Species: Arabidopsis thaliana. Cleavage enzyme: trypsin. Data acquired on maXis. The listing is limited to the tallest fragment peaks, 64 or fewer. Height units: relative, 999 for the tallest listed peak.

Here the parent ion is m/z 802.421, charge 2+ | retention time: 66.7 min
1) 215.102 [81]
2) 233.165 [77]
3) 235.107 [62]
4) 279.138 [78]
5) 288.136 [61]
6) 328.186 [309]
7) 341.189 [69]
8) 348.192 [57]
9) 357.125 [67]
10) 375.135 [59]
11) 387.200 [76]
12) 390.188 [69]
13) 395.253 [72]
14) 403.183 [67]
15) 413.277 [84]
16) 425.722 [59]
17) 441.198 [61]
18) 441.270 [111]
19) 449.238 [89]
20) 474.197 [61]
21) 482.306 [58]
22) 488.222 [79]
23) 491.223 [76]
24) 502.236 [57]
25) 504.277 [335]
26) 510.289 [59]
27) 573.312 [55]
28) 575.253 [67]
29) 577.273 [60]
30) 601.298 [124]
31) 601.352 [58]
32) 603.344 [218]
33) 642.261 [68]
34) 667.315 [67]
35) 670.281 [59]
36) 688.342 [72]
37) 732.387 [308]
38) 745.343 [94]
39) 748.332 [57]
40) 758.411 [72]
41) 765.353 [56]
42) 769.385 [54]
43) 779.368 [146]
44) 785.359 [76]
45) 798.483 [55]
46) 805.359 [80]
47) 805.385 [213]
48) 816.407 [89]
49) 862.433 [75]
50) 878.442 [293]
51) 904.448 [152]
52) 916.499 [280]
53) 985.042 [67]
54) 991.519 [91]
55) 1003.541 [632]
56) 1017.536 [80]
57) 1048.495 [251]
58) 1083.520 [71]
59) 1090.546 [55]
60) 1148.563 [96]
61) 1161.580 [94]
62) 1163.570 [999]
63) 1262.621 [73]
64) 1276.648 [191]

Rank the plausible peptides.
VDILC(cam)SLAEVSLER (confidence 99%)

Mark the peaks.
m/z 215.102: b(2)
m/z 328.186: b(3)
m/z 413.277: a(4)
m/z 441.270: b(4)
m/z 502.236: int. DILC(cam)
m/z 504.277: y(4)
m/z 601.298: b(5)
m/z 603.344: y(5)
m/z 732.387: y(6)
m/z 916.499: y(8)
m/z 1003.541: y(9)
m/z 1163.570: y(10)
m/z 1276.648: y(11)

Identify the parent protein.
Tetratricopeptide SHNi-TPR domain-containing protein (At4g37210, A0A654FW96), residues 240 to 253; it is shared, with other genes numbering 3.